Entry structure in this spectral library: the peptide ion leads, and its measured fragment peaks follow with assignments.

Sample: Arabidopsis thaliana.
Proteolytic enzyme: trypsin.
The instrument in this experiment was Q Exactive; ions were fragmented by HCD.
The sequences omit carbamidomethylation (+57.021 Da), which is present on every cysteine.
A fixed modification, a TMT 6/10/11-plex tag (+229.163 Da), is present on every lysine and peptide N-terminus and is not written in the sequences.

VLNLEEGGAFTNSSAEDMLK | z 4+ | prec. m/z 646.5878
110.071,0.09
114.275,0.10
120.080,0.68 (immonium F)
134.785,0.08
136.076,0.10
217.134,0.09
226.714,0.87
230.169,0.39 (whole tag)
231.269,0.07
329.237,0.18 (b1+)
376.273,1.00 (y1+)
399.750,0.14
402.254,0.10
442.321,0.12 (b2+)
452.073,0.09
489.355,0.65 (y2+)
494.624,0.08
501.324,0.16
556.364,0.73 (b3+)
620.394,0.13 (y3+)
622.403,0.16
642.463,0.10
648.388,0.25
669.446,0.45 (b4+)
735.430,0.14 (y4+)
736.421,0.15
737.438,0.15
798.490,0.22 (b5+)
799.497,0.25
937.507,0.09
1112.586,0.13
1113.611,0.14
1662.440,0.09
How sure: 0.99

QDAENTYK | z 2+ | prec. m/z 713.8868
176.161,0.10
188.161,0.11
226.713,0.29
230.171,1.00 (whole tag)
330.234,0.14 (a1+)
358.230,0.30 (b1+)
376.279,0.34 (y1+)
390.201,0.08
463.309,0.08
473.258,0.55 (b2+)
539.341,0.21 (y2+)
544.293,0.12 (b3+)
623.828,0.09
628.362,0.09
640.388,0.10 (y3+)
645.337,0.07 (a4+)
646.823,0.07
673.336,0.22 (b4+)
682.343,0.75
704.878,0.08 (prec-H2O++)
705.373,0.22 (prec-NH3++)
754.436,0.19 (y4+)
755.425,0.06
787.380,0.17 (b5+)
870.415,0.08 (b6-H2O+)
883.480,0.08 (y5+)
888.436,0.15 (b6+)
954.513,0.26 (y6+)
1051.506,0.11 (b7+)
1052.495,0.09 (y7-NH3+)
1069.526,0.22 (y7+)
1197.584,0.13
1206.552,0.15
1207.560,0.16
1251.611,0.08
1252.596,0.15
1253.628,0.11
1268.638,0.24
1269.629,0.50
1270.633,0.52
How sure: 0.99

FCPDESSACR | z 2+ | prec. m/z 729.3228
112.087,0.10 (immonium R-NH3)
133.044,0.24 (immonium C(cam))
158.091,0.16 (y1-NH3+)
175.119,0.49 (y1+)
188.159,0.09
213.086,0.08
226.720,0.55
230.171,1.00 (whole tag)
248.178,0.08
318.124,0.22 (y2-NH3+)
319.123,0.08 (y2-NH3+ M+1)
342.128,0.10 (internal PDE)
349.244,0.22 (a1+)
377.239,0.38 (b1+)
509.268,0.15 (a2+)
537.271,0.32 (b2+)
580.248,0.23 (y5+)
581.244,0.08 (y5+ M+1)
684.314,0.08
691.273,0.09 (y6-H2O+)
709.297,0.39 (y6+)
711.286,0.13
749.354,0.27 (b4+)
750.352,0.29
751.345,0.08
851.389,0.07
878.394,0.08 (b5+)
879.379,0.11
921.375,0.22 (y8+)
922.379,0.28
1053.455,0.11
1081.387,0.09
1082.398,0.15
1229.453,0.15
1283.487,0.10
1284.488,0.14
1286.476,0.11
1300.516,0.21
1301.509,0.55
1302.518,0.57
How sure: 0.90

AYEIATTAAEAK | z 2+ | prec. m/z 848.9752
188.158,0.09
226.720,0.43
230.169,1.00 (whole tag)
248.180,0.13
273.211,0.27 (a1+)
301.206,0.46 (b1+)
376.275,0.32 (y1+)
436.272,0.09 (a2+)
447.313,0.36 (y2+)
464.267,0.19 (b2+)
565.315,0.13 (a3+)
566.322,0.15
577.355,0.10
593.310,0.53 (b3+)
594.314,0.54
648.395,0.14
706.395,0.18 (b4+)
707.401,0.29
719.431,0.16
777.431,0.11 (b5+)
778.437,0.22
819.465,0.15 (y6+)
820.479,0.15 (y6+ M+1)
841.474,0.18
851.467,0.28
879.483,0.15
880.485,0.18
921.522,0.17
922.527,0.18
963.523,0.12
982.540,0.10
991.555,0.09 (y8+)
992.558,0.20
1106.645,0.15
1124.603,0.11
1236.700,0.11
1253.653,0.11
1399.770,0.12
1541.829,0.24
1542.822,0.27
How sure: 0.99

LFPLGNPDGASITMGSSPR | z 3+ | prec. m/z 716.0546
110.073,0.20
120.082,0.57 (immonium F)
136.078,0.37
175.121,0.25 (y1+)
213.090,0.30
226.122,0.19
226.704,0.21
226.739,0.17
230.173,1.00 (whole tag)
248.184,0.34
255.148,0.25 (y2-NH3+)
270.112,0.25 (internal PDG)
272.175,0.23 (y2+)
343.259,0.39 (b1+)
376.281,0.83
473.334,0.20
489.365,0.17
490.330,0.66 (b2+)
503.262,0.18 (y5+)
586.387,0.19
588.365,0.47
602.457,0.16
622.844,0.20
634.299,0.16 (y6+)
666.337,0.26
673.414,0.17
700.488,0.16
717.955,0.46
735.355,0.38 (y7+)
737.353,0.18
744.413,0.17
757.492,0.27 (b5+)
758.507,0.22 (b5+ M+1)
759.499,0.14 (b5+ M+2)
813.409,0.24
844.519,0.15
871.540,0.33 (b6+)
872.536,0.48
889.533,0.21
936.476,0.21
How sure: 0.99

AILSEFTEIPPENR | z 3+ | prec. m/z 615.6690
120.080,1.00 (immonium F)
175.118,0.13 (y1+)
185.091,0.07
213.087,0.06
226.715,0.27
230.168,0.10 (whole tag)
231.117,0.15
258.132,0.06 (y4++)
272.134,0.06 (y2-NH3+)
289.161,0.23 (y2+)
301.205,0.16 (b1+)
306.656,0.20 (y5++)
376.272,0.06
414.291,0.29 (b2+)
418.205,0.06 (y3+)
455.223,0.07
456.214,0.08
498.229,0.06 (y4-NH3+)
501.283,0.12
515.253,0.32 (y4+)
527.373,0.31 (b3+)
552.280,0.07
572.320,0.25
595.281,0.17 (y5-NH3+)
596.396,0.15 (b4-H2O+)
612.307,0.91 (y5+)
715.455,0.12 (a5+)
725.413,0.15
726.406,0.11
740.410,0.21
743.447,0.74 (b5+)
854.464,0.07
855.447,0.07
890.513,0.16 (b6+)
973.556,0.12 (b7-H2O+)
974.552,0.13 (b7-H2O+ M+1)
991.572,0.07 (b7+)
992.556,0.10
1103.595,0.06
1121.601,0.13
How sure: 0.99